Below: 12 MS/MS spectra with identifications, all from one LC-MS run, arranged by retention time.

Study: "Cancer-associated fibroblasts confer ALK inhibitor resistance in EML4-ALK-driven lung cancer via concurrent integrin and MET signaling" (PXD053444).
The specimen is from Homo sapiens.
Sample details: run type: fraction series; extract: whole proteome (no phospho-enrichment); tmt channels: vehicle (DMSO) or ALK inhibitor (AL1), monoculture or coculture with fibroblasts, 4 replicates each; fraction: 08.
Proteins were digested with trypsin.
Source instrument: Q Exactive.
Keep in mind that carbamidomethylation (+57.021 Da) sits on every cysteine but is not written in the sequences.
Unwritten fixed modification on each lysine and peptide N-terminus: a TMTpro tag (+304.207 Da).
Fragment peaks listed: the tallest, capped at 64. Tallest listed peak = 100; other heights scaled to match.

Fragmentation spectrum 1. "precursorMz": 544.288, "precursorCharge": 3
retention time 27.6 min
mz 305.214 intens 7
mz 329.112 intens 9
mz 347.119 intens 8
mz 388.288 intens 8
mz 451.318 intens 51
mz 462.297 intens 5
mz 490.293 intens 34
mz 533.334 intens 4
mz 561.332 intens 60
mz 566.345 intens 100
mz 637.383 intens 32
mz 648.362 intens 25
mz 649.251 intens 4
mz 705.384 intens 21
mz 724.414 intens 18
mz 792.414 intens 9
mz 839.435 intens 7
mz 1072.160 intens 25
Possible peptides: {"GGAASGSDSADK": "99%"}
Mods: only the fixed ones; Matched intensity: 89%; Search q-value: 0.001; Order not fixed by the main ion series: G1-A3
Assigned peaks: tag ion 305.214; internal-SGSD 347.119; y1 451.318; a3 462.297; b3 490.293; a4 533.334; b4 561.332; y2 566.345; y3 637.383; b5 648.362; b6 705.384; y4 724.414; b7 792.414; y5 839.435

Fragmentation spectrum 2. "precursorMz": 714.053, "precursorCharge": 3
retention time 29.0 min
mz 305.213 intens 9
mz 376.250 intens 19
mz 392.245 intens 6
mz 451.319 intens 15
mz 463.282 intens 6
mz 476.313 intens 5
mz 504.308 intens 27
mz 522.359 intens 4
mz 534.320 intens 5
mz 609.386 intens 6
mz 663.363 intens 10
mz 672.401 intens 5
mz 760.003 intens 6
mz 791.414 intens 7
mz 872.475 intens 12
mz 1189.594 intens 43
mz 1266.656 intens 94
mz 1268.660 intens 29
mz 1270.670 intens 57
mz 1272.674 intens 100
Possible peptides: {"AQPAAETTDGERSAK": "99%"}
Mods: only the fixed ones; Matched intensity: 37%; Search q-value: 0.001; Order not fixed by the main ion series: P3-A4, A5-E6, T7-D9, G10-R12
Assigned peaks: tag ion 305.213; b1 376.250; y1 451.319; a2 476.313; b2 504.308; y2 522.359; y3 609.386; b4 672.401; b6 872.475; b9 1189.594; y9 1268.660

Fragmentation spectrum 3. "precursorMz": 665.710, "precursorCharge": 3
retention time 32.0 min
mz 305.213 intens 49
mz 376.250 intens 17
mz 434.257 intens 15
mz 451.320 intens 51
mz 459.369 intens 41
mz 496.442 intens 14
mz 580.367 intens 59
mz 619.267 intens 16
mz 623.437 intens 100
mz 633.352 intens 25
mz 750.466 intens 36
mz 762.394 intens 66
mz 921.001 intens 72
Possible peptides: {"AQEENRNVAVEK": "99%"}
Mods: only the fixed ones; Matched intensity: 54%; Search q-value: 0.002; Order not fixed by the main ion series: Q2-E3, N5-V8, A9-V10
Assigned peaks: tag ion 305.213; b1 376.250; y1 451.320; y2 580.367; b3 633.352; y4 750.466; b4 762.394

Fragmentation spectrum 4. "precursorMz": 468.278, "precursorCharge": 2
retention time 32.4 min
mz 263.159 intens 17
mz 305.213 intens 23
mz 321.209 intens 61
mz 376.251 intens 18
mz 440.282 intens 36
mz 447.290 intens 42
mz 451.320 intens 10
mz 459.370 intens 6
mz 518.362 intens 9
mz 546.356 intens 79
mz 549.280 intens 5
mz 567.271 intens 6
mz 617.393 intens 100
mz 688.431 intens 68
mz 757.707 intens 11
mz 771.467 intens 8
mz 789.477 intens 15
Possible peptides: {"AAVAATQ": "99%"}
Mods: only the fixed ones; Matched intensity: 70%; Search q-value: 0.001; Order not fixed by the main ion series: none
Assigned peaks: tag ion 305.213; b1 376.251; b2 447.290; a3 518.362; b3 546.356; b4 617.393; b5 688.431; b6-H2O 771.467; b6 789.477

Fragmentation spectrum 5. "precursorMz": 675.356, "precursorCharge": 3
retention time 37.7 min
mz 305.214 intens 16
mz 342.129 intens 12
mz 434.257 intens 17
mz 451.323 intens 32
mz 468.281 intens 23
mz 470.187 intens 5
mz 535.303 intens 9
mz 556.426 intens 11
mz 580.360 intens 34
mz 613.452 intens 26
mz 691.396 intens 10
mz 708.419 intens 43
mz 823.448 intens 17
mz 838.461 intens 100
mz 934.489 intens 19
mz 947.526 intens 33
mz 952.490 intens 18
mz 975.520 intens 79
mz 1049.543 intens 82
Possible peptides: {"YLQEHPEDQEK": "99%"}
Mods: only the fixed ones; Matched intensity: 89%; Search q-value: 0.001; Order not fixed by the main ion series: L2-E4
Assigned peaks: tag ion 305.214; internal-PED 342.129; y1 451.323; b1 468.281; internal-PEDQ 470.187; y2 580.360; y3-NH3 691.396; y3 708.419; y4 823.448; b4 838.461; y5-H2O 934.489; a5 947.526; y5 952.490; b5 975.520; y6 1049.543

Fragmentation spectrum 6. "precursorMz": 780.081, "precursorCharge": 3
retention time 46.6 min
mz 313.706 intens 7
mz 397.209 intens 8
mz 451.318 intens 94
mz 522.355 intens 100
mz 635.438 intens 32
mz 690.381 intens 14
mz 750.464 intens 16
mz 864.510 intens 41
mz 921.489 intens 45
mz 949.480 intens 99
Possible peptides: {"RGGDAGMPGIEENDLAK": "90%"}
Mods: only the fixed ones; Matched intensity: 98%; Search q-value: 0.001; Order not fixed by the main ion series: R1-D4, A5-M7, P8-E12
Assigned peaks: internal-PGIE 397.209; y1 451.318; y2 522.355; y3 635.438; b4 690.381; y4 750.464; y5 864.510; a7 921.489; b7 949.480

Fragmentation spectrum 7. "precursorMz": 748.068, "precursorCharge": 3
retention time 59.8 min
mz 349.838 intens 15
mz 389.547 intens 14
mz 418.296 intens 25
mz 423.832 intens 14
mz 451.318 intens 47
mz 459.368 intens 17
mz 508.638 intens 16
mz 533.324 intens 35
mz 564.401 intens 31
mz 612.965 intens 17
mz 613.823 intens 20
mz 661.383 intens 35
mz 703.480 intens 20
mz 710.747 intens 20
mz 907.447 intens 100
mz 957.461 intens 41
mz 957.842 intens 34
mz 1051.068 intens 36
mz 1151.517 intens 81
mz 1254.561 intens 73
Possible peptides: {"LDQMDEDELERLK": "99%"}
Mods: only the fixed ones; Matched intensity: 54%; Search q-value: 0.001; Order not fixed by the main ion series: M4-D5, E6-D7, E8-R11
Assigned peaks: b1 418.296; y1 451.318; b2 533.324; y2 564.401; b3 661.383; y3-NH3 703.480; b5 907.447; b7 1151.517

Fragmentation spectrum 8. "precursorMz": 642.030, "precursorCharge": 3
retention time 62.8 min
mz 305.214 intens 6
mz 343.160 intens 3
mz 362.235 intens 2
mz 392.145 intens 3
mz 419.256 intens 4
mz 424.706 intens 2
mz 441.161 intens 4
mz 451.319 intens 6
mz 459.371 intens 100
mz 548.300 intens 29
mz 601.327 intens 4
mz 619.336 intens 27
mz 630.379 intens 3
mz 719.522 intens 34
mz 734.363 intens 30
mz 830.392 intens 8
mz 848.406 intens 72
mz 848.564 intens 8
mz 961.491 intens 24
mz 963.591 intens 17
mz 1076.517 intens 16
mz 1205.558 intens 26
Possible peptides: {"GEQGDGLRELNK": "85%"}
Mods: only the fixed ones; Matched intensity: 40%; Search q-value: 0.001; Order not fixed by the main ion series: E2-Q3, G4-G6, R8-N11
Assigned peaks: tag ion 305.214; internal-GDGL 343.160; b1 362.235; y1 451.319; b3-H2O 601.327; b3 619.336; b6-H2O 830.392; b6 848.406; b7 961.491; y5 963.591

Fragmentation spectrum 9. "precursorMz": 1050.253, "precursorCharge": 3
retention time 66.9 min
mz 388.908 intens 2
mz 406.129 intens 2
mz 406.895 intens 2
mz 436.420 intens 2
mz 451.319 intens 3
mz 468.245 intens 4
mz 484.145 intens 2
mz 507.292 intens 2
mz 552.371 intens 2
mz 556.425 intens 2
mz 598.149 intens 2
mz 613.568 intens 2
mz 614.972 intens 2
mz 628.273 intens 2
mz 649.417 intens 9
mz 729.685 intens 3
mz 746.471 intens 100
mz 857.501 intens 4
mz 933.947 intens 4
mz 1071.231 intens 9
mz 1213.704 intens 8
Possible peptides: {"KFTTMMVTLNCPELQPPTK": "90%"}
Mods: only the fixed ones; Matched intensity: 78%; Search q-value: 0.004; Order not fixed by the main ion series: K1-C11, P12-Q15
Assigned peaks: y1 451.319; internal-PELQ 468.245; y2 552.371; y3 649.417; y4 746.471; y5-NH3 857.501; y8 1213.704

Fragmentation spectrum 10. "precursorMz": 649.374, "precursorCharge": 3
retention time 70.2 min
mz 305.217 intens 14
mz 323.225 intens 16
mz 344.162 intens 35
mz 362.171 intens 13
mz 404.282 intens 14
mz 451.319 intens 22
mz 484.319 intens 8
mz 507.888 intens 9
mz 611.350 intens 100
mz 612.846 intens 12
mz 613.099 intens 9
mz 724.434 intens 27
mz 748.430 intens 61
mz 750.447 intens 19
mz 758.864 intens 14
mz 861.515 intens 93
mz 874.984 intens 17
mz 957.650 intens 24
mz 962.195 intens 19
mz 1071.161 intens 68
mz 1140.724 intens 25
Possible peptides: {"VWSALPYTICK": "99%"}
Mods: only the fixed ones; Matched intensity: 61%; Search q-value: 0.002; Order not fixed by the main ion series: W2-A4, P6-T8
Assigned peaks: tag ion 305.217; internal-PYT-H2O 344.162; internal-PYT 362.171; b1 404.282; y1 451.319; y2 611.350; y3 724.434; b4 748.430; b5 861.515

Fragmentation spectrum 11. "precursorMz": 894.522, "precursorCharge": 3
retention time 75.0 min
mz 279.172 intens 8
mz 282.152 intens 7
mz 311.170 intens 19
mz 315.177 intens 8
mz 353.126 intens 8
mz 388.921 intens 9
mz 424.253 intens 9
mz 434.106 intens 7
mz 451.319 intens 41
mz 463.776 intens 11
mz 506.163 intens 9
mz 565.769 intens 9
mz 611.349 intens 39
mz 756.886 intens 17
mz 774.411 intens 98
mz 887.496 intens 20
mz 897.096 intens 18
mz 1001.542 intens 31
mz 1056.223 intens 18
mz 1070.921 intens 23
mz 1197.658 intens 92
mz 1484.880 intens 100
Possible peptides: {"RLGIVWQDVLPVNIYCK": "90%"}
Mods: only the fixed ones; Matched intensity: 75%; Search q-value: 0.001; Order not fixed by the main ion series: R1-L10, P11-V12
Assigned peaks: internal-PVN 311.170; internal-LPVN 424.253; y1 451.319; y2 611.349; y3 774.411; y4 887.496; y5 1001.542; y7 1197.658; b10 1484.880

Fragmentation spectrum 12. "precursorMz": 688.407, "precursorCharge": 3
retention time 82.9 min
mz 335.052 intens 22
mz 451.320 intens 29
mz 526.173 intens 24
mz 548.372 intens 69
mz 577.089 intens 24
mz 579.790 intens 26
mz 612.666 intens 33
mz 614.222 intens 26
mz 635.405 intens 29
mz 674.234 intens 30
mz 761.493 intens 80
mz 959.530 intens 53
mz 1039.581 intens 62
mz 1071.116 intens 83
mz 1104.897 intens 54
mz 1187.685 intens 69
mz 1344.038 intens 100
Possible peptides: {"MLLVYDLYLSPK": "90%"}
Mods: only the fixed ones; Matched intensity: 33%; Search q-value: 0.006; Order not fixed by the main ion series: M1-V4, Y5-D6, L7-L9
Assigned peaks: y1 451.320; y2 548.372; y3 635.405; b4 761.493; b6 1039.581